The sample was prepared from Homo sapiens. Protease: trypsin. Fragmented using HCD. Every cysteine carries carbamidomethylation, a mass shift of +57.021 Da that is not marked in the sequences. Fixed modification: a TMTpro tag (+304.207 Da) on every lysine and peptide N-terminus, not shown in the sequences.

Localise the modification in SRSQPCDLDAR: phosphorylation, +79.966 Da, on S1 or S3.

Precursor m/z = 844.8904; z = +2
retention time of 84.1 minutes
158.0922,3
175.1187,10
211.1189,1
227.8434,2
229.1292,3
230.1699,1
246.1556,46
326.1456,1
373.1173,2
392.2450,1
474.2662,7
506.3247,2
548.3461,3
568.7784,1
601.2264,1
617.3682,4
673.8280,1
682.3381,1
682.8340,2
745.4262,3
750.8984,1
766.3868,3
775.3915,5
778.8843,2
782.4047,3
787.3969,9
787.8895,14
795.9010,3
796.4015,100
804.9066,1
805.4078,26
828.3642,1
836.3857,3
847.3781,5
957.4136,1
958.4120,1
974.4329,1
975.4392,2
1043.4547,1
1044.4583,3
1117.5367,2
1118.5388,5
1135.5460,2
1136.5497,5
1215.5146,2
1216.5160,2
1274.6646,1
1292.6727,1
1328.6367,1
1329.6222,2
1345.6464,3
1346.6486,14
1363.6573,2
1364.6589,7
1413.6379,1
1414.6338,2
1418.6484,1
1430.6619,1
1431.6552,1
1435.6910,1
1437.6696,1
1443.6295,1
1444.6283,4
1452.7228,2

Checked against b1 at 392.2450 and b2 at 548.3461: S3 fits, no fit for S1. The peptide is SRS[Phospho]QPCDLDAR; the site is S3.

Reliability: 99%
Marked peaks:
- 158.0922: y1-NH3
- 175.1187: y1
- 229.1292: y2-NH3
- 246.1556: y2
- 373.1173: internal PCD
- 392.2450: b1
- 474.2662: y4
- 548.3461: b2
- 601.2264: internal PCDLD
- 617.3682: b3-H3PO4
- 745.4262: b4-H3PO4
- 795.9010: precursor-H3PO4++
- 828.3642: y7-H2O
- 957.4136: y8-NH3
- 974.4329: y8
- 1043.4547: y9-H3PO4
- 1117.5367: b7-H3PO4
- 1215.5146: b7
- 1216.5160: b7 isotope
- 1345.6464: b9-H3PO4
- 1443.6295: b9